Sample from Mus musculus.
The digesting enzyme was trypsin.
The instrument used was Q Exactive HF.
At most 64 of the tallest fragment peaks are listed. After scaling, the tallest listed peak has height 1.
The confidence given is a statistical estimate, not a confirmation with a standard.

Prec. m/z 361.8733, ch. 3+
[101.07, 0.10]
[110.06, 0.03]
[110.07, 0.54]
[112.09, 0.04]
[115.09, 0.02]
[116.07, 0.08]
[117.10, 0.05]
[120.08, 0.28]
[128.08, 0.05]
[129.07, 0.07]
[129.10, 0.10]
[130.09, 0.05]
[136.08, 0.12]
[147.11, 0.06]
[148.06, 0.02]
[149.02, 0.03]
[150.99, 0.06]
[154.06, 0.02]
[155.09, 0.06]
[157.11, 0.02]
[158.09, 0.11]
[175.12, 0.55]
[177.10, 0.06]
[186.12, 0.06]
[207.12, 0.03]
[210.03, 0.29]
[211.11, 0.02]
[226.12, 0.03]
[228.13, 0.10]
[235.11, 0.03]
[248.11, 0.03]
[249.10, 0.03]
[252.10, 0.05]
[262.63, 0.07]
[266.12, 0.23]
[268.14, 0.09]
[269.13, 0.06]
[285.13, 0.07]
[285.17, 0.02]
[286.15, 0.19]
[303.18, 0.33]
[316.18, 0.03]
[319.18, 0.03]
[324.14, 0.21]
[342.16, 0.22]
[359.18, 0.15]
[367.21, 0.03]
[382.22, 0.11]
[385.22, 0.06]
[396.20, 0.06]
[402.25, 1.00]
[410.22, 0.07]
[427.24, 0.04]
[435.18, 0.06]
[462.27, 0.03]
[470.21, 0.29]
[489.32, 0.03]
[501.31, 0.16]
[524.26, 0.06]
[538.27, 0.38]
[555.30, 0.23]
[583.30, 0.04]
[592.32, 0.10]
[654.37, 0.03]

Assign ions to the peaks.
y3 (402.25), y1 (175.12), immonium H (110.07), y2 (303.18), b4 (470.21), immonium F (120.08), int HQ (266.12), b3 (342.16), b3-18 (324.14), y2-17 (286.15), y4 (501.31), y1-17 (158.09), immonium Q (101.07), int VQ (228.13), int FH (285.13), y3-17 (385.22), a2 (177.10), immonium R-17 (112.09), b5 (583.30), y2-18 (285.17), y1-18 (157.11)

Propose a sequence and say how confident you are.
GFHQLVVQR
Confidence: confident